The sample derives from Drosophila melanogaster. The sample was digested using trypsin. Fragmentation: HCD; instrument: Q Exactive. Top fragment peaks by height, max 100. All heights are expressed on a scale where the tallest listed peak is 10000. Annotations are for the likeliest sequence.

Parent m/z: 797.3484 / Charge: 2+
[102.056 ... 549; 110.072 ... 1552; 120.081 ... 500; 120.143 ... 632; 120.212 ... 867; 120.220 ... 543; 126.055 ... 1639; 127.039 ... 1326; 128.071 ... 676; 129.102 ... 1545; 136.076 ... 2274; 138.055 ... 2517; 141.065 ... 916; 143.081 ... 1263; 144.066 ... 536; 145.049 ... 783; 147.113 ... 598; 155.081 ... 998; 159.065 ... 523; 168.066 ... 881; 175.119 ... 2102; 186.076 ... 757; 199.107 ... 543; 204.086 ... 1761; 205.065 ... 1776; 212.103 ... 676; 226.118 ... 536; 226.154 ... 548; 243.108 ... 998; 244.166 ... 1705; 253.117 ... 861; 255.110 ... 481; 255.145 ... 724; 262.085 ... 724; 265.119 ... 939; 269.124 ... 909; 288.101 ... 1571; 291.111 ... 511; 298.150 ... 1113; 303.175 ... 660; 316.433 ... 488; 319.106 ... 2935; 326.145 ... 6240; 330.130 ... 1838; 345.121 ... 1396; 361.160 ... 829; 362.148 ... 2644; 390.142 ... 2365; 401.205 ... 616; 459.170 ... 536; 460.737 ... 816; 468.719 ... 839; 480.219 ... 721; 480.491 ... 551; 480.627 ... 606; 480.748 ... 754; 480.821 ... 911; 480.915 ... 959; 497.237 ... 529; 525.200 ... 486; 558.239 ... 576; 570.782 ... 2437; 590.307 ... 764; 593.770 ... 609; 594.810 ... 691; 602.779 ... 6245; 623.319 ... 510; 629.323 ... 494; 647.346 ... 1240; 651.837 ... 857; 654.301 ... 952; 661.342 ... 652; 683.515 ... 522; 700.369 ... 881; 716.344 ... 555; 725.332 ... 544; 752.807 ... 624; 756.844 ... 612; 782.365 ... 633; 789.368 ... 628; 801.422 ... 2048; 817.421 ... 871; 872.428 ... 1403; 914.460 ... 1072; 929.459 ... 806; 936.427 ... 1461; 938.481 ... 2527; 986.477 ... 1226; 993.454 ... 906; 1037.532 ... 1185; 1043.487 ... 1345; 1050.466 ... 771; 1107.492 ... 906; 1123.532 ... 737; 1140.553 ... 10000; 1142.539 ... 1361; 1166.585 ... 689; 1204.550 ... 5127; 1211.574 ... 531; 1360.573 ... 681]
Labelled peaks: y1 +R = 175.119; y2 +Q = 303.175; y5 +GM[Oxidation]F = 654.301; y6 +A = 725.332; y7 +G = 782.365; y9 +PG = 936.427; y9^2 = 468.719; y10 +G = 993.454; y10^2 = 497.237; y11 +G = 1050.466; y12 +G = 1107.492; y13 +P = 1204.550; y13^2 = 602.779; b2 +M[Oxidation]G = 205.065; b3 +G = 262.085; b4 +G = 319.106; b5 +A = 390.142; y5-CH4SO = 590.307; y6-CH4SO = 661.342; y10-CH4SO = 929.459; y11-CH4SO = 986.477; y13-CH4SO = 1140.553; y13-CH4SO^2 = 570.782; b2-CH4SO = 141.065; b4-CH4SO = 255.110; b5-CH4SO = 326.145; b7-CH4SO = 480.219; a4 = 291.111; a5 = 362.148; internal-PGG = 212.103; internal-GAP = 226.118; internal-GGGA = 243.108; internal-PGGG = 269.124; F immonium = 120.081
Sequence: M[Oxidation]GGGAPGGGPGGAGM[Oxidation]FQR (prob. 0.99)
Molecular formula: C64H100N22O22S2
Mass error: -0.1 ppm
Intensity explained: 48%
Protein's organism: Drosophila melanogaster
Stretches of unproven order: M1-G2, P10-G11, G14-F16